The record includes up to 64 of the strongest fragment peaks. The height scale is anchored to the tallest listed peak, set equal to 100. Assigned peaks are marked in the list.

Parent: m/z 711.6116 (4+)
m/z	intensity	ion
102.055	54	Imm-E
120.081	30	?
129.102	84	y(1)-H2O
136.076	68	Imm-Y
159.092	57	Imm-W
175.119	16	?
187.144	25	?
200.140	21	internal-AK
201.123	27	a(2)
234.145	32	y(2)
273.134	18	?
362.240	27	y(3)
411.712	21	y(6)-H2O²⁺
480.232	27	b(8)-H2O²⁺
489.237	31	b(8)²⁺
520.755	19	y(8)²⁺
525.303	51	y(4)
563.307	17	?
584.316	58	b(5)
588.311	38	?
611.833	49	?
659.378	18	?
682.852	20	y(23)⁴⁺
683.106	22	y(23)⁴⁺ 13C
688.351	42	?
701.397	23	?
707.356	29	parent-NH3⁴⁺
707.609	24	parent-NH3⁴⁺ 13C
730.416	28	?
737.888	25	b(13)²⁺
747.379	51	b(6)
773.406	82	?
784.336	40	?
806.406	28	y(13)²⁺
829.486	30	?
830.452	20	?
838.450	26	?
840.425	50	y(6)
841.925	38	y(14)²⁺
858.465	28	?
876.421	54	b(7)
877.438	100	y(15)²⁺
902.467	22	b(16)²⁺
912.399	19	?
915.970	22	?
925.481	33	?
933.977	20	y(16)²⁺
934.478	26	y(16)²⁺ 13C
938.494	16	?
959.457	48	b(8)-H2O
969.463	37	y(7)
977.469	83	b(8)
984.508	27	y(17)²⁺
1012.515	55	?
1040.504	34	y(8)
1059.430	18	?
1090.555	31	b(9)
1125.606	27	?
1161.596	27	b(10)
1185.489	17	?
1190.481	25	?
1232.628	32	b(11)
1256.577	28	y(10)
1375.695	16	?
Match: DIRAQYETIAAKNISEAEEWYKSK, probability 0.99
Modifications: none
Elemental formula: C126H195N33O42
Calculated monoisotopic mass: 2842.4137 Da
Precursor mass error: +1.2 ppm
Share of listed intensity explained: 65%
Cleavages seen: 16 of 23
Source protein: Desmin (DES, P17661)
Position in protein: 276-299
Taxon: Homo sapiens
Order not shown by the fragments: I2-Q5, K12-N13, S15-E16, E19-W20, S23-K24

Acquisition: Organism(s): Homo sapiens. FFPE tissue protein extraction, FASP digestion, SAX fractionation into 6 fractions, super-SILAC heavy-labelled spike-in standard; LC-MS/MS on Q Exactive. Recorded for this sample: material: prostate tissue, FFPE radical prostatectomy; extract: whole cell protein extract, FASP digest; method: super-SILAC spike-in, SAX fractionation, Q Exactive. The proteins had been digested by trypsin. MS2 fragmentation method: HCD.